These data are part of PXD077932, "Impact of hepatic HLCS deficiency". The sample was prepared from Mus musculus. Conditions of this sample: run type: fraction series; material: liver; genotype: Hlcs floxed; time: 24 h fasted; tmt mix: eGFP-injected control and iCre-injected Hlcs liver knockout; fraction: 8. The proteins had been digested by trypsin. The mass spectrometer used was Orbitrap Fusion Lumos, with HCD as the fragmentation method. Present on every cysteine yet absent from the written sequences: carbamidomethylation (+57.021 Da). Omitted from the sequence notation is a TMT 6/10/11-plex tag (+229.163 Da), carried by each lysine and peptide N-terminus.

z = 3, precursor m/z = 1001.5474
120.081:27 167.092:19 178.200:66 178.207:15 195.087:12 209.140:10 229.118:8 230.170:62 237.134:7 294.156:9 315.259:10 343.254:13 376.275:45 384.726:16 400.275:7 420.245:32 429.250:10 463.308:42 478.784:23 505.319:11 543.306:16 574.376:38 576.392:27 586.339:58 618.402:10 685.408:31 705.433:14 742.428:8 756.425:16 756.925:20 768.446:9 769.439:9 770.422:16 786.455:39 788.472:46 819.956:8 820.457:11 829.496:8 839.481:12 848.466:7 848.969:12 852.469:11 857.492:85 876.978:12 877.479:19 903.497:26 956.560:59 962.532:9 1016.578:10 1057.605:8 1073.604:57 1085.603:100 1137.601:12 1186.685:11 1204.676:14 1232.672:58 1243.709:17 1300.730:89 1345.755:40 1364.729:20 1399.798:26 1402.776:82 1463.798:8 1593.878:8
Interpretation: LGADVTAVEFLGHVGGIGIDM(ox)EISK
P(correct): 99%
Calculated monoisotopic mass: 3001.6200 Da
Error: +0.1 ppm
Cleavages seen: 21 of 24
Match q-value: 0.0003
Protein's organism: Mus musculus
Stretches of unproven order: A3-D4, G18-D20
Identified fragments:
y1: 376.275
y2: 463.308
y3: 576.392
y4: 705.433
y5: 852.469
y8: 1137.601
y11: 1364.729
y12: 1463.798
b1: 343.254
b2: 400.275
b4: 586.339
b5: 685.408
b6: 786.455
b7: 857.492
b8: 956.560
b9: 1085.603
b10: 1232.672
b11: 1345.755
b12: 1402.776
b13^2: 770.422
b14^2: 819.956
b15^2: 848.466
b16^2: 876.978
y5-64: 788.472
y6-64: 903.497
y7-64: 1016.578
y8-64: 1073.604
y9-64: 1186.685
y10-64: 1243.709
y11-64: 1300.730
y12-64: 1399.798
y14-64: 1593.878
y15-17^2: 877.479
b6-18: 768.446
b7-18: 839.481
a1: 315.259
a7: 829.496
a9: 1057.605
a10: 1204.676
int(GH-28): 167.092
int(GH): 195.087
int(HV-28): 209.140
int(VE): 229.118
int(HV): 237.134
int(GHV): 294.156
imm. F: 120.081
intact tag: 230.170
b14^2 13C: 820.457
b15^2 13C: 848.969